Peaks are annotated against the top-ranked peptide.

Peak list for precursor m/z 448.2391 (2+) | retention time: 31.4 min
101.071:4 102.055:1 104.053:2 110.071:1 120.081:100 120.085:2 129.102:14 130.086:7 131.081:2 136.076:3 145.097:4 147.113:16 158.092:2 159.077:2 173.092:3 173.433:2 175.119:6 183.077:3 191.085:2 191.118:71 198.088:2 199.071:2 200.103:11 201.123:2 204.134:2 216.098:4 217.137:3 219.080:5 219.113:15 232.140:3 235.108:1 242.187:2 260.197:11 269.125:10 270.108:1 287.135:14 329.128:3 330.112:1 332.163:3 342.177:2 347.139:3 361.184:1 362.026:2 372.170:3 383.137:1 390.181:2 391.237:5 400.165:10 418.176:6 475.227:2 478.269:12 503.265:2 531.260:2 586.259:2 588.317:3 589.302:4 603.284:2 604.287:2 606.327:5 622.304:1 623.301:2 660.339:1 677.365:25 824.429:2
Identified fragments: immonium Q = 101.071; immonium M = 104.053; immonium F = 120.081; y1-H2O+ = 129.102; y1-NH3+ = 130.086; y1+ = 147.113; internal-SM-CO = 191.085; a2+ = 191.118; internal-QS-H2O = 198.088; internal-AQ = 200.103; internal-QS = 216.098; internal-SM = 219.080; b2+ = 219.113; y2-H2O+ = 242.187; y2+ = 260.197; internal-AQS-H2O = 269.125; internal-AQS = 287.135; internal-QSM-H2O = 329.128; internal-SMI = 332.163; internal-QSM = 347.139; y3+ = 391.237; internal-AQSM = 418.176; y4+ = 478.269; y5-H2O+ = 588.317; y5-NH3+ = 589.302; y5+ = 606.327; y6-NH3+ = 660.339; y6+ = 677.365; y7+ = 824.429
Shortlist:
* AFAQSMIK [secure]
PTMs: none
Theoretical neutral mass: 894.4633 Da
Precursor error: +0.4 ppm
Bond coverage: 7 of 7
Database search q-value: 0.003
Neutral mass: 894.464 Da
Cleavage: one end was not made by the enzyme

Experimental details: Protease for the digest: trypsin. The instrument was Orbitrap Fusion, and the fragmentation method was HCD.